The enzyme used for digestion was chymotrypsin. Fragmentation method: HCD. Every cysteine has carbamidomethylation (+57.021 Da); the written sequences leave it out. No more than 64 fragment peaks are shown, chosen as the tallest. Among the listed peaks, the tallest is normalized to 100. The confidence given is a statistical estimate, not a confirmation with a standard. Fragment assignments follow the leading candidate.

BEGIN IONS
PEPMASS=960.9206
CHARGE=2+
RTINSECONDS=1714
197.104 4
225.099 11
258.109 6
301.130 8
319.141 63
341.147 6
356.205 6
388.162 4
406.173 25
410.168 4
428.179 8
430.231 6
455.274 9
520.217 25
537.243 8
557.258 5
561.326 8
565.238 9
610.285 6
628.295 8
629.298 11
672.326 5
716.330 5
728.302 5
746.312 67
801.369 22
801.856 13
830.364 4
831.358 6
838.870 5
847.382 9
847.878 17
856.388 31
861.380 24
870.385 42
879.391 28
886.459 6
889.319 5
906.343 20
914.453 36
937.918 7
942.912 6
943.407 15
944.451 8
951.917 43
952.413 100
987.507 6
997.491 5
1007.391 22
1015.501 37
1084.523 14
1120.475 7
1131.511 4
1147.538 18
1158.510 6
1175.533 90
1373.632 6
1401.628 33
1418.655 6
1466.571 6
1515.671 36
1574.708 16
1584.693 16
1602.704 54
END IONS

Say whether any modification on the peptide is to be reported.
No, none.

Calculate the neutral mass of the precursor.
1919.827 Da; that is (m/z − 1.00728) times 2.

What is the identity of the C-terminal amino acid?
Tyrosine, symbol Y.

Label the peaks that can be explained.
  197.104 int SH-CO
  225.099 int SH
  301.130 y2-H2O
  319.141 y2
  341.147 int PEN
  356.205 b3
  388.162 y3-H2O
  406.173 y3
  428.179 int PENS
  455.274 b4
  520.217 y4
  565.238 int PENSH
  672.326 b6
  728.302 y6-H2O
  746.312 y6
  801.369 b7
  801.856 b14(2+)
  861.380 b15-H2O(2+)
  870.385 b15(2+)
  886.459 a8
  889.319 y7-NH3
  906.343 y7
  914.453 b8
  951.917 parent-H2O(2+)
  952.413 parent-NH3(2+)
  987.507 a9
  997.491 b9-H2O
  1007.391 y8
  1015.501 b9
  1120.475 y9
  1147.538 a10
  1158.510 b10-NH3
  1175.533 b10
  1373.632 a12
  1401.628 b12
  1466.571 y12
  1515.671 b13
  1574.708 a14
  1584.693 b14-H2O
  1602.704 b14

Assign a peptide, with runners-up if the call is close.
RAQVGCEITCPENSHY (prob. 0.99)

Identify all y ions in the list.
y2, y3, y4, y6, y7, y8, y9 and y12.

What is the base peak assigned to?
The annotation at m/z 952.413 is parent-NH3(2+), which stands for the whole peptide after loss of ammonia.